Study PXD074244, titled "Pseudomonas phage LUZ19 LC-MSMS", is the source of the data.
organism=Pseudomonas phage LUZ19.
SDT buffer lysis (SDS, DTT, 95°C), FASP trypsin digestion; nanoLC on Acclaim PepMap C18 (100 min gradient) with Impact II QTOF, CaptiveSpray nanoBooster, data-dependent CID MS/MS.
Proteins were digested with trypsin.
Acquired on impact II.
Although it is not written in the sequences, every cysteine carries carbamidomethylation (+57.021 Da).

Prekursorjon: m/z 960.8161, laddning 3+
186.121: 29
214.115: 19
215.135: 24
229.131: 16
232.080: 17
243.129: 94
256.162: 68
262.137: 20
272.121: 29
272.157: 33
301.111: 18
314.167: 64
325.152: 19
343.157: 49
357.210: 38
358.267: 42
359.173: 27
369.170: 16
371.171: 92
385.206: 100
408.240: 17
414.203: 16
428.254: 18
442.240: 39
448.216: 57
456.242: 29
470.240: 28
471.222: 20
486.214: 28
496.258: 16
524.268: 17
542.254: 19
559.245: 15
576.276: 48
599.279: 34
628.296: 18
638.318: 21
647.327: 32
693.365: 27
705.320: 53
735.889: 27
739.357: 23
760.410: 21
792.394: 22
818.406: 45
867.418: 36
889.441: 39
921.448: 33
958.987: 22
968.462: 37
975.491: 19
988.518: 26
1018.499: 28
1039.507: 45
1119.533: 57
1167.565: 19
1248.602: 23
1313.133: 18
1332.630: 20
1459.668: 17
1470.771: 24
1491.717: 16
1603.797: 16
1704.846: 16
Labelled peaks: y2 262.14; y3 448.22; y4 576.28; y5 705.32; y6 818.41; y7 889.44; y8 1018.50; y9 1119.53; y11 1332.63; y14 1603.80; y15 1704.85; y16^2+ 921.45; y23^2+ 1248.60; y24^2+ 1313.13; b3 256.16; b4 385.21; b5 456.24; b7 628.30; y4-NH3 559.25; a4 357.21; int(TLG) 272.16; int(ALE) 314.17
Best candidate: AALEAGDINALHTLGTNVTEALEQWDK - 99%
Theoretical neutral mass: 2879.4301 Da; Taxon: Pseudomonas phage; Neutral mass: 2879.426 Da; Termini: one end was not made by the enzyme; Stretches of unproven order: A1-L3, G6-D7, I8-L11, L14-T16, N17-V18, D26-K27